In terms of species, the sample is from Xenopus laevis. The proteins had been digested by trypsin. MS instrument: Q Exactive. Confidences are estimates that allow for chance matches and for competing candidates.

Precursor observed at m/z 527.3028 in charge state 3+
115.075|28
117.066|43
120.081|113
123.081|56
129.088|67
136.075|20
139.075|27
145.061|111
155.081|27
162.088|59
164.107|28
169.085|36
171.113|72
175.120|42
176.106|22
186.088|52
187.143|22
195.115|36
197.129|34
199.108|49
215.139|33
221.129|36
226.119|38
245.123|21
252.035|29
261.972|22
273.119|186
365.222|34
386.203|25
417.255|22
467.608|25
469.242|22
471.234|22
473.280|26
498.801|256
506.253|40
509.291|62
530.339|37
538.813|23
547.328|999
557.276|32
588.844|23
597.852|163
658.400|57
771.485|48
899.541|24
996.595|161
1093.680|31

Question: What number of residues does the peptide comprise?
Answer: 14 residues in total.

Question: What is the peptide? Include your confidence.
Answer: SGQLTPPQIQLKNR (near certain)

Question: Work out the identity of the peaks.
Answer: {"175.120": "y1", "417.255": "y3", "530.339": "y4", "658.400": "y5", "771.485": "y6", "899.541": "y7", "996.595": "y8", "498.801": "y8(2+)", "547.328": "y9(2+)", "597.852": "y10(2+)", "145.061": "b2", "273.119": "b3", "386.203": "b4", "538.813": "y9-17(2+)", "588.844": "y10-18(2+)", "469.242": "b5-18", "117.066": "a2", "245.123": "a3", "171.113": "int. TP-28", "186.088": "int. GQ", "187.143": "int. LT-28", "197.129": "int. LT-18", "199.108": "int. TP", "215.139": "int. LT", "226.119": "int. PQ"}

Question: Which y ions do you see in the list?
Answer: y1, y3, y4, y5, y6, y7, y8, y9 and y10.

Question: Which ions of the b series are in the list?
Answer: b2, b3 and b4.